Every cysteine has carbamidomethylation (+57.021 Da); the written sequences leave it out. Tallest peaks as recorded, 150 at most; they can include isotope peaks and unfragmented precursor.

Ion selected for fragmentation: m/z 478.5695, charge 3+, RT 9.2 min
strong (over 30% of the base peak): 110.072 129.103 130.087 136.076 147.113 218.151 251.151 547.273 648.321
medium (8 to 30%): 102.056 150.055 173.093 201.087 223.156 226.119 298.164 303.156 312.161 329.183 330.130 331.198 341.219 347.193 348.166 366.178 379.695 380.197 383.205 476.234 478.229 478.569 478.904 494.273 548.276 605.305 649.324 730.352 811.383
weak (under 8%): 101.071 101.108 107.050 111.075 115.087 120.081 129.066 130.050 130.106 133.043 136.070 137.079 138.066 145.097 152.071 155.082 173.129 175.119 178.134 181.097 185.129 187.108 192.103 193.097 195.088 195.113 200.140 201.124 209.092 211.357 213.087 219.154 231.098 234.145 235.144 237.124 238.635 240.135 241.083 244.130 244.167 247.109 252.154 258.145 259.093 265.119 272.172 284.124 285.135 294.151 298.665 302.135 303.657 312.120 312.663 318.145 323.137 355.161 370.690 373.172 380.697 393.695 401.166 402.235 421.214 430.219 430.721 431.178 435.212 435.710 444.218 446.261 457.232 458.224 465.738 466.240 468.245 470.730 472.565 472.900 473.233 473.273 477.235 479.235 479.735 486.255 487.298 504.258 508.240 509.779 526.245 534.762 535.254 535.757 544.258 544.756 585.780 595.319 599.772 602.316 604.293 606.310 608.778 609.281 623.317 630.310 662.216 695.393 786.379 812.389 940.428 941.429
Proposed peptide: HLDKEYTAEEAK
Est. probability: 99%
Lower-ranked matches: none
Elemental formula: C62H96N16O23
Theoretical neutral mass: 1432.6834 Da
Bond coverage: 10 of 11
Protein match: Glucosidase 2 subunit beta (LOC116287952, A0A6P8HD93)
Precursor neutral mass: 1432.687 Da
Peak assignments: 101.108: immonium K, 102.056: immonium E, 110.072: immonium H, 111.075: immonium H M+1, 129.103: y1-H2O, 130.087: y1-NH3, 130.106: y1-H2O M+1, 136.076: immonium Y, 137.079: immonium Y M+1, 145.097: internal-TA-CO, 147.113: y1, 155.082: internal-TA-H2O, 173.093: internal-TA, 200.140: y2-H2O, 201.087: internal-AE, 201.124: y2-NH3, 218.151: y2, 219.154: y2 M+1, 223.156: a2, 231.098: internal-EE-CO, 237.124: internal-YT-CO, 238.635: b4-H2O(2+), 240.135: internal-KE-H2O, 241.083: internal-EE-H2O, 244.130: internal-DK, 247.109: internal-YT-H2O, 251.151: b2, 252.154: b2 M+1, 258.145: internal-KE, 259.093: internal-EE, 265.119: internal-YT, 284.124: internal-TAE-H2O, 302.135: internal-TAE, 303.156: b5-H2O(2+), 303.657: b5-H2O(2+) M+1, 312.120: internal-AEE-H2O, 312.161: b5(2+), 312.663: b5(2+) M+1, 329.183: y3-H2O, 330.130: internal-AEE, 347.193: y3, 348.166: b3-H2O, 355.161: internal-DKE-H2O, 366.178: b3, 373.172: internal-DKE, 393.695: b6(2+), 401.166: internal-AEEA, 431.178: internal-TAEE, 435.212: b7-H2O(2+), 435.710: b7-H2O(2+) M+1, 444.218: b7(2+), 458.224: y4-H2O, 470.730: b8-H2O(2+), 472.565: precursor-H2O(3+), 472.900: precursor-H2O(3+) M+1, 473.233: precursor-H2O(3+) M+2, 476.234: y4, 477.235: y4 M+1, 478.569: precursor(3+), 478.904: precursor(3+) M+1, 479.235: precursor(3+) M+2, 486.255: internal-LDKE, 494.273: b4, 534.762: y9(2+), 535.254: b9-H2O(2+), 535.757: b9-H2O(2+) M+1, 544.258: b9(2+), 544.756: b9(2+) M+1, 547.273: y5, 548.276: y5 M+1, 595.319: a5, 599.772: b10-H2O(2+), 605.305: b5-H2O, 606.310: b5-H2O M+1, 608.778: b10(2+), 609.281: b10(2+) M+1, 623.317: b5, 630.310: y6-H2O, 648.321: y6, 649.324: y6 M+1, 786.379: b6, 811.383: y7, 812.389: y7 M+1, 940.428: y8, 941.429: y8 M+1

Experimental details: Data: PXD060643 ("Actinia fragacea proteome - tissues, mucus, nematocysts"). Sample organism: Actinia fragacea. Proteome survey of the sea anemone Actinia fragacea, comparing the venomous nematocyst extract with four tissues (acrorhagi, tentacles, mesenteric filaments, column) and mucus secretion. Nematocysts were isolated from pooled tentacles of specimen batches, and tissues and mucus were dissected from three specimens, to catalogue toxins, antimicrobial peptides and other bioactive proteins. The sample: extract: SDT buffer protein extract, trypsin digest. The protease used was trypsin. Recorded with HCD fragmentation (instrument: Q Exactive HF).